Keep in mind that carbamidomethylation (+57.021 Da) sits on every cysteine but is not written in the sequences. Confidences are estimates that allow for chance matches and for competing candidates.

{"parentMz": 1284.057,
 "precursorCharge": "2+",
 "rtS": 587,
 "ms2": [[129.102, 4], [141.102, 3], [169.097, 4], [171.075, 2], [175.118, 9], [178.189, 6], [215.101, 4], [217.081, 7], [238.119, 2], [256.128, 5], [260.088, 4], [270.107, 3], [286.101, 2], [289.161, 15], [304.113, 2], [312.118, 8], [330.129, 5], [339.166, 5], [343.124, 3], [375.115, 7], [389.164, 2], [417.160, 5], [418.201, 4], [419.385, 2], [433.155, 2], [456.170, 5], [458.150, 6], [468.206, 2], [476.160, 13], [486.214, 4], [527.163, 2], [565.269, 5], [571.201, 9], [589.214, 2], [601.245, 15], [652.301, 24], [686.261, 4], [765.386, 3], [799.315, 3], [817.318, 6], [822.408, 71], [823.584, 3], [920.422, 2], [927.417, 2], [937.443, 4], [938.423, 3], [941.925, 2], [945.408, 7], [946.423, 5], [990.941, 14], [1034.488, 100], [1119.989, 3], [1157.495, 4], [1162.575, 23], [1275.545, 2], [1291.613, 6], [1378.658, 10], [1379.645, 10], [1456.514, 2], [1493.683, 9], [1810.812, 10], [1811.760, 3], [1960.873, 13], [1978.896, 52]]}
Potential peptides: {"[Acetyl]-ATDSGDPASTEDSEKPDGISFENR": 0.99}
PTMs: acetylation on the N-terminus
Molecular formula: C104H159N29O47
Calculated mass: 2566.0943 Da
Backbone bonds with an ion: 19 of 23
Peak assignments:
141.102: PA-CO internal
169.097: PA internal
175.118: y1
215.101: b2
217.081: TD internal
238.119: PAS-H2O internal
256.128: PAS internal
260.088: DSG internal
270.107: GDP internal
286.101: TDS-H2O internal
289.161: y2
304.113: TDS internal
312.118: b3-H2O
330.129: b3
375.115: DSGD internal
389.164: a4
417.160: b4
418.201: y3
433.155: STED internal
456.170: b5-H2O
565.269: y4
571.201: b6-H2O
589.214: b6
601.245: PASTED internal
652.301: y5
686.261: b7
765.386: y6
822.408: y7
937.443: y8
1034.488: y9
1162.575: y10
1275.545: parent-NH3^2
1291.613: y11
1378.658: y12
1493.683: y13
1810.812: y16
1960.873: y18-H2O
1978.896: y18

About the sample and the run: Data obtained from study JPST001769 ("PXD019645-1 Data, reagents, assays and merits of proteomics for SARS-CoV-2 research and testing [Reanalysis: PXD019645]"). Protein digestion was performed with trypsin. What were the spectra measured on? Orbitrap Fusion Lumos.